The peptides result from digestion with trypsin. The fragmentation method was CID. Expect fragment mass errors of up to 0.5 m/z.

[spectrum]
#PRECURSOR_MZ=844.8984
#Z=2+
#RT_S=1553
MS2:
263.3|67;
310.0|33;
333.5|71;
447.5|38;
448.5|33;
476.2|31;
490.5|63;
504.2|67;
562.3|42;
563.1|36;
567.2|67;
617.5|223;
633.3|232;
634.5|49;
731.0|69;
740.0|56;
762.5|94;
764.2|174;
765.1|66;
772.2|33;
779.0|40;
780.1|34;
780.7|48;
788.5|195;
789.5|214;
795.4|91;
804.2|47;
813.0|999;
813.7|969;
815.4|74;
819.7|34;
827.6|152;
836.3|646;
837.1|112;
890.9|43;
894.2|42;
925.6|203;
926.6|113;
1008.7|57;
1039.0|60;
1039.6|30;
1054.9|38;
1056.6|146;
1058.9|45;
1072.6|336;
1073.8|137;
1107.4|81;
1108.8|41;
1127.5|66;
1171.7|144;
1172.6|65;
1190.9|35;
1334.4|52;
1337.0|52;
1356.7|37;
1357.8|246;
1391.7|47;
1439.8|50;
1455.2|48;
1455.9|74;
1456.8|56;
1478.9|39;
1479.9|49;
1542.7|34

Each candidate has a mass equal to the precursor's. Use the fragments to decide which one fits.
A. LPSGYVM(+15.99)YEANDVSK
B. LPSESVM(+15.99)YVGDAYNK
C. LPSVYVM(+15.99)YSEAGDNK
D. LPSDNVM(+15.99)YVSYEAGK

A, LPSGYVM(+15.99)YEANDVSK. b and y ions matched: 20 for A, 5 for B, 8 for C and 6 for D.

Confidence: 0.99
Fragment assignments: {"y3+": 333.5, "a5+": 490.5, "y5+": 562.3, "b6+": 617.5, "y6+": 633.3, "y6+ isotope": 634.5, "y13++": 740.0, "y7+": 762.5, "y14++": 788.5, "p-H2O++": 836.3, "y8+": 925.6, "y8+ isotope": 926.6, "b9-NH3+": 1039.6, "b9+": 1056.6, "y9+": 1072.6, "y9+ isotope": 1073.8, "y10+": 1171.7, "y10+ isotope": 1172.6, "b12+": 1356.7, "y12+": 1391.7, "b13+": 1455.9, "b13+ isotope": 1456.8, "y13+": 1478.9, "b14+": 1542.7}